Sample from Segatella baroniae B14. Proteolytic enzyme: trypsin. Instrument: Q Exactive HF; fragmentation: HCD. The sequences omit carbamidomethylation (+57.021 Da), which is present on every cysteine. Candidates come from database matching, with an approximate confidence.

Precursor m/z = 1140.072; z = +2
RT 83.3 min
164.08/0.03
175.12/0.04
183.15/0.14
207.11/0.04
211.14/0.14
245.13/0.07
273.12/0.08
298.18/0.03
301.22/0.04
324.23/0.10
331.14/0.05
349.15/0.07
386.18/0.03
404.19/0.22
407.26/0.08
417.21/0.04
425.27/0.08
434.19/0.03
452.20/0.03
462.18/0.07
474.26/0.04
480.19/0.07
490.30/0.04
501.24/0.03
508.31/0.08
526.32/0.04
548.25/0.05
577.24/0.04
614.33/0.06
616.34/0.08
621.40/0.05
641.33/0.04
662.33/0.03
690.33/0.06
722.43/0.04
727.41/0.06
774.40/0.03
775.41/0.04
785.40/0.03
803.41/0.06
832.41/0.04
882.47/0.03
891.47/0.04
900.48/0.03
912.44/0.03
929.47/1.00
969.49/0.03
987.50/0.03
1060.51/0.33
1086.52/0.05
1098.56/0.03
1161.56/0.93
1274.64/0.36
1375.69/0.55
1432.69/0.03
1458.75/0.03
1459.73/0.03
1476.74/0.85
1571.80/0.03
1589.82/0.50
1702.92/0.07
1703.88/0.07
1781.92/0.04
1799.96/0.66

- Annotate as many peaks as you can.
  175.12 (y1), 183.15 (int PI-CO), 207.11 (a2), 211.14 (int PI), 324.23 (int PIL), 331.14 (b4-H2O), 349.15 (b4), 425.27 (int PILT), 452.20 (a5), 462.18 (b5-H2O), 474.26 (y4), 480.19 (b5), 526.32 (int PILTT), 577.24 (b6), 616.34 (y6), 662.33 (a7), 690.33 (b7), 785.40 (b8-H2O), 803.41 (b8), 832.41 (y8), 891.47 (y17-H2O++), 900.48 (y17++), 912.44 (y9-NH3), 929.47 (y9), 987.50 (b10-H2O), 1060.51 (y10), 1161.56 (y11), 1274.64 (y12), 1375.69 (y13), 1476.74 (y14), 1571.80 (y15-H2O), 1589.82 (y15), 1702.92 (y16), 1799.96 (y17)

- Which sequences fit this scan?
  {"SFGGMPILTTITMPSEAAGIER": "secure, 99%"}

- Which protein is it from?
  SusD/RagB family protein (PBR_0284, D8DV05), residues 170 to 191.

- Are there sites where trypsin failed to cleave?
  None present.